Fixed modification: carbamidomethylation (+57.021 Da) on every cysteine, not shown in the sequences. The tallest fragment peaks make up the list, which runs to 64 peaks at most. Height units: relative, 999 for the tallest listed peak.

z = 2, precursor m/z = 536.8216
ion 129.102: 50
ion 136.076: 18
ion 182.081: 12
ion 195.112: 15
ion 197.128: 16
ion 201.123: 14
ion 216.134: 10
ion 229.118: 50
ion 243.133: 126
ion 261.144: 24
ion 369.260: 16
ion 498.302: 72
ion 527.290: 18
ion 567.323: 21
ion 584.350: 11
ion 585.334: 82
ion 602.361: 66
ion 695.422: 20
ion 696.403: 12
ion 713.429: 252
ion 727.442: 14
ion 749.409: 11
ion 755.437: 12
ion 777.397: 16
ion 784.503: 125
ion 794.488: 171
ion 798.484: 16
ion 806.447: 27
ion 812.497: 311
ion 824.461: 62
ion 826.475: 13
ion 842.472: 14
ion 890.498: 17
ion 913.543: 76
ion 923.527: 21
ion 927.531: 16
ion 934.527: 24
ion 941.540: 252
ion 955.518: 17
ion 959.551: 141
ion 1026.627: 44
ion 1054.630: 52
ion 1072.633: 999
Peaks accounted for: 261.144 [y2+ +EL] | 369.260 [b3+ +RLV] | 498.302 [b4+ +E] | 585.334 [b5+ +S] | 713.429 [b6+ +K] | 812.497 [b7+ +V] | 941.540 [b8+ +E] | 243.133 [y2-H2O+] | 567.323 [b5-H2O+] | 695.422 [b6-H2O+] | 696.403 [b6-NH3+] | 794.488 [b7-H2O+] | 923.527 [b8-H2O+] | 784.503 [a7+] | 913.543 [a8+] | 1072.633 [p+] | 201.123 [internal VE-CO] | 216.134 [internal SK] | 229.118 [internal VE]
Top candidate: RLVESKVEL
Probability: 99%
Other contenders: -
Modifications: none | Chemical formula: C47H85N13O15 | Theoretical neutral mass: 1071.6288 Da | Precursor mass error: -0.2 ppm | From protein: Small COPII coat GTPase SAR1A (SAR1A, Q9NR31) | Measured neutral mass: 1071.629 Da

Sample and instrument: Conditions of this sample: organism: Homo sapiens infected with Mycobacterium bovis BCG; strain: THP-1; material: macrophage-like cells (PMA-differentiated); treatment: infection with BCG-GFP; extract: HLA class I-bound peptides (W6/32 immunoprecipitation); fraction: pooled odd HPLC fractions. Protease digestion: not performed. What were the spectra measured on? Orbitrap Fusion Lumos.